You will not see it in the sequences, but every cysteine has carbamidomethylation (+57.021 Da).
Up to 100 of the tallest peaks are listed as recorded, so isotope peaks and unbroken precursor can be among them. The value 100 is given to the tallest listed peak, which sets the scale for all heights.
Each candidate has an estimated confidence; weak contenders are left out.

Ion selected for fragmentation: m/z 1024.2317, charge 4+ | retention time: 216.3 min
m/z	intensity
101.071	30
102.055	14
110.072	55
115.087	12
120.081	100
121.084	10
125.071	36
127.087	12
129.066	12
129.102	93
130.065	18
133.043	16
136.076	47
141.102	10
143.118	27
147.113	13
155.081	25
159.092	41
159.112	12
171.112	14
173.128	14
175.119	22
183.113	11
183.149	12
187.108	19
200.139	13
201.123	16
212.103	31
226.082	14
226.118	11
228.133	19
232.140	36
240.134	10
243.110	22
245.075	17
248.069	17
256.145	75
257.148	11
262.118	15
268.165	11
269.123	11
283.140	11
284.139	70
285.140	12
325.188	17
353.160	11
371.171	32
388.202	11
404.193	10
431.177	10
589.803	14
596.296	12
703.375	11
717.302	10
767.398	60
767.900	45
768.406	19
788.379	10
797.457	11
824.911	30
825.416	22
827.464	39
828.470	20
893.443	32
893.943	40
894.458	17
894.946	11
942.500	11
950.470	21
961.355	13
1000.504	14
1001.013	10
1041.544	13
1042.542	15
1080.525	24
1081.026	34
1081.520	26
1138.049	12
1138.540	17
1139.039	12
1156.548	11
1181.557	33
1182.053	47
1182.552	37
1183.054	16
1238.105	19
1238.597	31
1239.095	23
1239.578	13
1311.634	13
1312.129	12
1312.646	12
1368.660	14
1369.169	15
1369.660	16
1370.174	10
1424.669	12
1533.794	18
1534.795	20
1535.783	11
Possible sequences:
1. GLPWSCSVEDVQNFLSDCTIHDGAAGVHFIYTREGR (prob. 99%)
PTMs: only the fixed ones | Molecular formula: C178H265N51O57S2 | Calculated mass: 4092.8847 Da | Precursor mass error: +3.2 ppm | Matched intensity: 56% | Bonds covered: 17 of 35 | Species: Homo sapiens | Neutral mass: 4092.898 Da | Order taken from the database: G1-L2, W4-Q12, T19-I20, G23-A24, A25-V27, F29-E34
Peaks accounted for: 101.071 Imm-Q, 102.055 Imm-E, 110.072 Imm-H, 120.081 Imm-F, 121.084 Imm-F iso1, 133.043 Imm-C(cam), 136.076 Imm-Y, 143.118 a2, 159.092 Imm-W, 171.112 b2, 175.119 y1, 228.133 int. AGV, 232.140 y2, 268.165 b3, 353.160 int. PWS-H2O, 371.171 int. PWS, 431.177 int. SVED, 589.803 y9 2+, 703.375 y12 2+, 717.302 int. PWSCSV, 767.398 y14 2+, 767.900 y14 2+ iso1, 768.406 y14 2+ iso2, 824.911 y15 2+, 825.416 y15 2+ iso1, 893.443 y16 2+, 893.943 y16 2+ iso1, 1000.504 y18 2+, 1001.013 y18 2+ iso1, 1041.544 y8, 1042.542 y8 iso1, 1080.525 y19 2+, 1081.026 y19 2+ iso1, 1081.520 y19 2+ iso2, 1138.049 y20 2+, 1181.557 y21 2+, 1182.053 y21 2+ iso1, 1182.552 y21 2+ iso2, 1183.054 y21 2+ iso3, 1238.105 y22 2+, 1238.597 y22 2+ iso1, 1239.095 y22 2+ iso2, 1311.634 y23 2+, 1312.129 y23 2+ iso1, 1368.660 y24 2+, 1369.169 y24 2+ iso1, 1369.660 y24 2+ iso2, 1533.794 y14, 1534.795 y14 iso1

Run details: This one is from Homo sapiens. Sample conditions: material: peripheral blood mononuclear cells; treatment: untreated control; extract: nuclear proteins; method: Q Exactive LC-MS/MS. Enzyme used for proteolysis: trypsin. Tandem mass spectra were obtained by HCD.